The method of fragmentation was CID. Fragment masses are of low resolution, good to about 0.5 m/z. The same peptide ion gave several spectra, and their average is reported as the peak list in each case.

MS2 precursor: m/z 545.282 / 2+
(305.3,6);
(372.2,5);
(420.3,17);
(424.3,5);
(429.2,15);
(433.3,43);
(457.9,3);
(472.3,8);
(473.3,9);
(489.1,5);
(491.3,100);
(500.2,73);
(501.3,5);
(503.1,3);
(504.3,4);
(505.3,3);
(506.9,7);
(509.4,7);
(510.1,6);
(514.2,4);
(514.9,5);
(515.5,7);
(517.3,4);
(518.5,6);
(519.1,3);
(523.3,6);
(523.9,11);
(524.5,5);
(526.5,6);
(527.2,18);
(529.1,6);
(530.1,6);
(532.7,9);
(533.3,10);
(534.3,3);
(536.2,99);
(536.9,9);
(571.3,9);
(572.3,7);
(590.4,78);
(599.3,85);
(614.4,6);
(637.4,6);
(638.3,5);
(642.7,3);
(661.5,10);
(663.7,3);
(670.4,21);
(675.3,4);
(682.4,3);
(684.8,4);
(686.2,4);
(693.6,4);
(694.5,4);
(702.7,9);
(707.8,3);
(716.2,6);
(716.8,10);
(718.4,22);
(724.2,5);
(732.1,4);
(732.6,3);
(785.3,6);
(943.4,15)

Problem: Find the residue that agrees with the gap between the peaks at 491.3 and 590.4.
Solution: Gap: 99.1 | Match: valine (V) | Residue mass: 99.1

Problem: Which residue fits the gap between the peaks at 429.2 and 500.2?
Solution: Gap: 71.0 | Match: alanine (A) | Residue mass: 71.0

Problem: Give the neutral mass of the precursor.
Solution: That works out to 1088.549 Da: (m/z − 1.00728) × 2.

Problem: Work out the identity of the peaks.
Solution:
305.3,y3
372.2,b3
420.3,y4
429.2,b4
433.3,y9^2
473.3,y5-H2O
491.3,y5
500.2,b5
501.3,b5 M+1
536.2,prec-H2O^2
571.3,a6
590.4,y6
599.3,b6
661.5,y7
670.4,b7
718.4,y8
785.3,b8
943.4,b10

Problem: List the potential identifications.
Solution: Q[-17.0265]LFGAVADGTK
Chance of being right: 99%

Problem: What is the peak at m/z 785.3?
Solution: m/z 785.3 corresponds to b8, i.e. the first 8 residues (QLFGAVAD), charge 1+.

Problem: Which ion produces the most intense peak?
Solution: Peak m/z 491.3 -> y5: the last 5 residues (ADGTK), charge 1+.

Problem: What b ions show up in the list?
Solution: b3, b4, b5, b6, b7, b8 and b10.